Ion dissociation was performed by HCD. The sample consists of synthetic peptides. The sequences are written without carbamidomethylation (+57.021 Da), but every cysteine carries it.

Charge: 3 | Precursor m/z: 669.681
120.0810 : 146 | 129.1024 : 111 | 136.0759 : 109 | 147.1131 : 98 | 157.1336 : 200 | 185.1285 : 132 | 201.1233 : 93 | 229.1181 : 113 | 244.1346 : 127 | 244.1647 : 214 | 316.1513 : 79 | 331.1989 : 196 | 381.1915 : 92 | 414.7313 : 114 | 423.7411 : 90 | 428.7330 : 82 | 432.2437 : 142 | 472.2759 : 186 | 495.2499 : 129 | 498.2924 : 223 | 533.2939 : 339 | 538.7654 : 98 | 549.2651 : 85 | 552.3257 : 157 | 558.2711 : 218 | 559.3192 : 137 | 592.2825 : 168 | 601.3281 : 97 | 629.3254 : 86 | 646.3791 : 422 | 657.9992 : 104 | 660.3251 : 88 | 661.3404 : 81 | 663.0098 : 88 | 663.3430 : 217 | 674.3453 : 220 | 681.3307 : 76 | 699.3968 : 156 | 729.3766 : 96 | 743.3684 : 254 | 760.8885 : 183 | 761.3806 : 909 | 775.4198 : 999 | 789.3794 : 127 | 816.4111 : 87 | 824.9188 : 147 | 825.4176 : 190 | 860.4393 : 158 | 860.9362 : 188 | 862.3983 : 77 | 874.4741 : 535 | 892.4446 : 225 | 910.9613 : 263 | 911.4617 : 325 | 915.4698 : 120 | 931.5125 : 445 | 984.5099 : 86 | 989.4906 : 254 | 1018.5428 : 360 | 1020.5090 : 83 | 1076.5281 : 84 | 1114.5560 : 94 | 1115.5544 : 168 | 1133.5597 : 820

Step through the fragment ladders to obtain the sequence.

With m/z 669.681 and charge 3+, the precursor has a neutral mass of 2006.021 Da.

From a start of water plus a proton (19.018), the y ions read from the C-terminal end:
y1 147.1131: +128.0953 = K
y2 244.1647: +97.0516 = P
y3 331.1989: +87.0342 = S
y4 432.2437: +101.0448 = T
y5 533.2939: +101.0502 = T
y6 646.3791: +113.0852 = L/I
y7 775.4198: +129.0407 = E
y? 931.5125: +156.0927 = tentatively R, or G + V, order unknown
y? 1018.5428: +87.0303 = S
Between the last y ion and the whole peptide (MH+): 988.49 = an unread stretch

b ladder, starting at 1.007 for a proton, read from the N-terminus:
b? 559.3192: +558.3119 = an unread stretch
b? 674.3453: +115.0261 = D
b? 761.3806: +87.0353 = S
b? 874.4741: +113.0935 = L/I
b? 989.4906: +115.0165 = D
b? 1076.5281: +87.0375 = S

Result: <gap 558.3119>DSLDS<gap 156.0927>ELTTSPK, incomplete where a mass is shown. Read L as L or I.

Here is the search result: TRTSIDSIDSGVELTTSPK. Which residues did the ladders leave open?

558.3119: TRTSI, 558.313 by calculation
156.0927: GV, 156.090 by calculation
The peptide's calculated mass is 2006.017 Da.

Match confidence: 99%
Assigned peaks: y1-H2O+ = 129.1024 | y1+ = 147.1131 | SI internal = 201.1233 | ID internal = 229.1181 | y2+ = 244.1647 | SID internal = 316.1513 | y3+ = 331.1989 | b7++ = 381.1915 | b8-H2O++ = 428.7330 | y4+ = 432.2437 | b9++ = 495.2499 | y5+ = 533.2939 | b10++ = 538.7654 | b11-H2O++ = 558.2711 | b5+ = 559.3192 | y6+ = 646.3791 | b6+ = 674.3453 | b13++ = 681.3307 | b7-H2O+ = 743.3684 | b7+ = 761.3806 | y7+ = 775.4198 | y16-NH3++ = 816.4111 | y16++ = 824.9188 | y16++ 13C = 825.4176 | b8+ = 874.4741 | y9+ = 931.5125 | b9+ = 989.4906 | y10+ = 1018.5428 | b10+ = 1076.5281